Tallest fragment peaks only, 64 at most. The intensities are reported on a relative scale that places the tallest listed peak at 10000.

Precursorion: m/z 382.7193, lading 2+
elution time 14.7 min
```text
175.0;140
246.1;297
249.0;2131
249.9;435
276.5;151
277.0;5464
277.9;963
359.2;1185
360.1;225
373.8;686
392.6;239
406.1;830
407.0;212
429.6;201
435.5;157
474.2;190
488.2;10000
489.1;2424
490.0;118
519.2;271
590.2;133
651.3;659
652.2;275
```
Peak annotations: -
Candidate: unidentified
Precursor neutral mass: 763.424 Da

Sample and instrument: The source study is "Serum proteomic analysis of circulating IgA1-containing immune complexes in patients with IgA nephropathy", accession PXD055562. In terms of species, the sample is from Homo sapiens. Conditions of this sample: material: blood serum; extract: monomeric IgA1 fraction. Enzyme: trypsin. Instrument = LTQ Orbitrap Velos. Fragments were measured at unit resolution, so match them within 0.5 m/z.